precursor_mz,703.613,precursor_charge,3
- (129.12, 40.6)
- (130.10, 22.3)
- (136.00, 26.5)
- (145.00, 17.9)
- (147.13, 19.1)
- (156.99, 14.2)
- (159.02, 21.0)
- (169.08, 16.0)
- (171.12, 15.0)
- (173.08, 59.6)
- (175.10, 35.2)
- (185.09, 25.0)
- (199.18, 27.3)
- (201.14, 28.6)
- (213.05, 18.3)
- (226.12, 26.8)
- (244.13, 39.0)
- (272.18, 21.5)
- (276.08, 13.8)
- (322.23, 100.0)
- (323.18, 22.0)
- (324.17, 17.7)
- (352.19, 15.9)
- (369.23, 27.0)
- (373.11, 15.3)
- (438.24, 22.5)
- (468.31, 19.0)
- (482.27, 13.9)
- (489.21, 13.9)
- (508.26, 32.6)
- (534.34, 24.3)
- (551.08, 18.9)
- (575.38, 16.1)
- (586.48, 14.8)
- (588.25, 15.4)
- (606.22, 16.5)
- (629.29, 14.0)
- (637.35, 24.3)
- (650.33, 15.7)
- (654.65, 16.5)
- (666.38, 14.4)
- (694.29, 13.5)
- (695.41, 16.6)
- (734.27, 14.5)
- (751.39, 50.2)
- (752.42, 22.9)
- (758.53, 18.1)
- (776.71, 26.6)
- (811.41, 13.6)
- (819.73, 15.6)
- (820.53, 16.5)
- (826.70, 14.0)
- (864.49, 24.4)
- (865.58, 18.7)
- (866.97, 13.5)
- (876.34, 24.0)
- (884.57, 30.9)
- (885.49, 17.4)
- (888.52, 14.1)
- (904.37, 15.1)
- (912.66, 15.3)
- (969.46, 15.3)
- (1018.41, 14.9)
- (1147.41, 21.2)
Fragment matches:
* 175.10 = y1+ +R
* 322.23 = y2+ +F
* 508.26 = y4+ +AD
* 637.35 = y5+ +E
* 751.39 = y6+ +N
* 864.49 = y7+ +I
* 173.08 = b2+ +DG
* 244.13 = b3+ +A
* 373.11 = b4+ +E
* 352.19 = b7++ +SSR
* 884.57 = y15-H3PO4++
* 226.12 = b3-H2O+
* 1018.41 = b10-H3PO4+
* 145.00 = a2+
Top hit: DGAESSRDS[+79.9663]MEINEADFR 0.65; alternatively DGAESS[+79.9663]RDSMEINEADFR 0.25; alternatively DGAES[+79.9663]SRDSMEINEADFR 0.10
Source protein: Brefeldin A-inhibited guanine nucleotide-exchange protein 3 (Arfgef3, Q3UGY8)
Protein's organism: Mus musculus
Observed mass: 2107.817 Da

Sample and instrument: Sample species: Mus musculus. Measurements were performed with Orbitrap Fusion Lumos as the instrument. Expect fragment mass errors of up to 0.5 m/z.